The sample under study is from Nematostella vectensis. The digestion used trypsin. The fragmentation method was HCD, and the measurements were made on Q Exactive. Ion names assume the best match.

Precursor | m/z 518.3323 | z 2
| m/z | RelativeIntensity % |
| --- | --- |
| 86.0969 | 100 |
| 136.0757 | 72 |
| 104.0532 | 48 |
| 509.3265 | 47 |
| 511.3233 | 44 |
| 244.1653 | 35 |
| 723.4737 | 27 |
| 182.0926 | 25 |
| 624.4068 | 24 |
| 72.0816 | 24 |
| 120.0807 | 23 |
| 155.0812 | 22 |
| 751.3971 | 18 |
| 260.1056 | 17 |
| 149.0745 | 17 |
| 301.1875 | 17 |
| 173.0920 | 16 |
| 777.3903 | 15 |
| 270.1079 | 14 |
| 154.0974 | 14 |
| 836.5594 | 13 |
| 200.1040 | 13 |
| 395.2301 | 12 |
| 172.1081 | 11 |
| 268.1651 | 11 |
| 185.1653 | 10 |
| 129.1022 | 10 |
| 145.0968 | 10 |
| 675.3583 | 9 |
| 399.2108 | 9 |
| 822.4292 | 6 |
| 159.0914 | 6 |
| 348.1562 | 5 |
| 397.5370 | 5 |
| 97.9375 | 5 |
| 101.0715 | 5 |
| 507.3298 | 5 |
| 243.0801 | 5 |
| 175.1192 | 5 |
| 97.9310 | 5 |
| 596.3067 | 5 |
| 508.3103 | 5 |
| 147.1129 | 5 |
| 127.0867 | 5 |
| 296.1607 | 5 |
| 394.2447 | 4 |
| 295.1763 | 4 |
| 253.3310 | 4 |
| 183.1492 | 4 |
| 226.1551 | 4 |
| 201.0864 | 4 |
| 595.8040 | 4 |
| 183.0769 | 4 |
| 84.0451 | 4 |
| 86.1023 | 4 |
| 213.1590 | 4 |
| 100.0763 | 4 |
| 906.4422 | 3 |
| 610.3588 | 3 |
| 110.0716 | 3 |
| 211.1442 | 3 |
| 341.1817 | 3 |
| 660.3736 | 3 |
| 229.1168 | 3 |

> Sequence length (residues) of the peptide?
The peptide has 10 residues.

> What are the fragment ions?
147.1129 (y1 +K) | 244.1653 (y2 +P) | 301.1875 (y3 +G) | 511.3233 (y5 +PI) | 624.4068 (y6 +I) | 723.4737 (y7 +V) | 836.5594 (y8 +I) | 200.1040 (b2 +QA) | 129.1022 (y1-H2O) | 226.1551 (y2-H2O) | 182.0926 (b2-H2O) | 183.0769 (b2-NH3) | 295.1763 (b3-H2O) | 296.1607 (b3-NH3) | 394.2447 (b4-H2O) | 395.2301 (b4-NH3) | 507.3298 (b5-H2O) | 508.3103 (b5-NH3) | 101.0715 (a1) | 172.1081 (a2) | 509.3265 (precursor-H2O++) | 127.0867 (int GP-CO) | 155.0812 (int GP) | 183.1492 (int IP-CO) | 185.1653 (int IV-CO) | 211.1442 (int IP) | 213.1590 (int IV) | 268.1651 (int PIG) | 72.0816 (imm V) | 84.0451 (imm Q-NH3) | 86.0969 (imm L/I)

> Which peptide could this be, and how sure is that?
QAIVIPIGPK (prob. 99%)

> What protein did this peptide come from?
threonine--tRNA ligase (NEMVEDRAFT_v1g219591, A7SYN6), residues 456 to 465 (other genes whose proteins hold it: 1).

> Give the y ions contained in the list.
y1, y2, y3, y5, y6, y7 and y8.

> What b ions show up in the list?
b2.